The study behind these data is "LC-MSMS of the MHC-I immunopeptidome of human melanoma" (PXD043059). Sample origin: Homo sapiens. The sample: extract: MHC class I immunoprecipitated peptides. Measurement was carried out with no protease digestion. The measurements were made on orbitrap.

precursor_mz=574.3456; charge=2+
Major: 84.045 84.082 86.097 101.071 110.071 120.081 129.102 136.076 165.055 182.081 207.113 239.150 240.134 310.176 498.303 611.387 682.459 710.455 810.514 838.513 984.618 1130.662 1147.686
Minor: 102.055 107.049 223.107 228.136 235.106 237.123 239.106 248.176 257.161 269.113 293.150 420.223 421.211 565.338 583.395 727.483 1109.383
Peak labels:
m/z 182.08: y1 +Y
m/z 310.18: y2 +K
m/z 498.30: b4
m/z 611.39: b5 +L
m/z 710.46: b6 +V
m/z 838.51: b7 +Q
m/z 293.15: y2-17
m/z 420.22: y3-18
m/z 421.21: y3-17
m/z 239.15: b2-17
m/z 583.40: a5
m/z 682.46: a6
m/z 810.51: a7
m/z 565.34: p-18^2
m/z 1147.69: p
m/z 228.14: internal VQ
m/z 257.16: internal QK
m/z 84.05: Imm-E-18
m/z 84.08: Imm-K-17
m/z 86.10: Imm-L/I
m/z 101.07: Imm-Q
m/z 102.06: Imm-E
m/z 136.08: Imm-Y
Leading candidate: RVIELVQKY
Posterior probability: 0.99
Could also be: -
Theoretical neutral mass: 1146.6761 Da | Precursor mass error: +0.5 ppm | Matched intensity: 68% | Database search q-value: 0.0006 | Precursor neutral mass: 1146.677 Da | Order not shown by the fragments: R1-E4